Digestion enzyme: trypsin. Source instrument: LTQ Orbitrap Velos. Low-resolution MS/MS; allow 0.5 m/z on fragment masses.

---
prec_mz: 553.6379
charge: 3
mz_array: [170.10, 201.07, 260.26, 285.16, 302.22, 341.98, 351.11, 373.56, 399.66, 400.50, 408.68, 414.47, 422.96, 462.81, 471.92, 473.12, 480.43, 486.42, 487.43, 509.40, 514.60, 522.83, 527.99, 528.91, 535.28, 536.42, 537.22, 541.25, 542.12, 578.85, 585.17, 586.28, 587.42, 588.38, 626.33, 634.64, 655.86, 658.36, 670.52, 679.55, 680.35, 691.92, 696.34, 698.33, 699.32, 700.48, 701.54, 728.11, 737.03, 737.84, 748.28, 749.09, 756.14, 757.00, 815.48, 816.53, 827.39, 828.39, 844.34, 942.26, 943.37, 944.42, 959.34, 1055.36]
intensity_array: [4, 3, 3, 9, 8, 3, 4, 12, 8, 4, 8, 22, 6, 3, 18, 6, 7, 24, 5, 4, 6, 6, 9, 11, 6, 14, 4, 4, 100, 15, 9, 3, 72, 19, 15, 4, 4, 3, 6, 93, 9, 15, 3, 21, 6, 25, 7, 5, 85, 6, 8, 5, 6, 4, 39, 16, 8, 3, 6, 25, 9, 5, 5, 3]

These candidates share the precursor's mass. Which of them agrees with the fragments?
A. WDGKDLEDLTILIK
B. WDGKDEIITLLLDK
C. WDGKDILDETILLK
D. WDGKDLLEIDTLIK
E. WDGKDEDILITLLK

A, which is WDGKDLEDLTILIK. Looking at matched b and y ions, we get 20 for A, 12 for B, 18 for C, 14 for D and 14 for E.

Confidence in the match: 0.99
Ions assigned: 679.55 is y12++, 737.03 is y13++, 587.42 is y5, 815.48 is y7, 700.48 is y6, 486.42 is y4, 698.33 is b6-NH3, 588.38 is y5 iso1, 816.53 is y7 iso1, 527.99 is b9-H2O++, 585.17 is b5-NH3, 408.68 is y7++, 827.39 is b7-NH3, 480.43 is b8++, 701.54 is y6 iso1, 844.34 is b7, 699.32 is b6-NH3 iso1, 959.34 is b8, 487.43 is y4 iso1, 828.39 is b7-NH3 iso1, 586.28 is b5-NH3 iso1, 260.26 is y2